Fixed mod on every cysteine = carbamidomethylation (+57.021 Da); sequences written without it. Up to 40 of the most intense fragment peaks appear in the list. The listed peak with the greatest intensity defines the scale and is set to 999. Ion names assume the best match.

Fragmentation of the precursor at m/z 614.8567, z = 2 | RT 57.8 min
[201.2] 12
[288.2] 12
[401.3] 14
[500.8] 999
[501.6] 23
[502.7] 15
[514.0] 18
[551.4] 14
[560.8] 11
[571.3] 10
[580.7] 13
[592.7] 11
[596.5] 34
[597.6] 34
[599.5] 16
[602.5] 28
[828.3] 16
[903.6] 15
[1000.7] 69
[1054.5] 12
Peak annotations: 288.2 [y2], 401.3 [y3], 1000.7 [y8], 500.8 [y8++], 1054.5 [b9]
Peptide: DIPFQNLIIR [high]
Precursor mass error: +1.0 ppm
Explained intensity: 80%
Bond coverage: 4 of 9

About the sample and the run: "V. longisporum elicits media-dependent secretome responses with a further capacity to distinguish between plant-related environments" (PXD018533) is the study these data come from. Sample source (organism): Verticillium longisporum. The study compares the secreted proteins (exoproteome) of the vascular plant pathogen Verticillium longisporum grown in different media, including non-plant media, pectin-rich simulated xylem medium and xylem sap extracted from Brassica napus. Pre-grown mycelium was shifted into each medium for four days, and supernatant proteins were analysed by gel-based label-free LC-MS/MS. Sample conditions: strain: Vl43; material: culture supernatant (exoproteome); medium: simulated xylem medium; time: 4 days in test medium after 4 days pre-culture. Protein cleavage by trypsin. Instrument and fragmentation method: LTQ Orbitrap Velos, CID. MS2 resolution: low (0.5 m/z tolerance).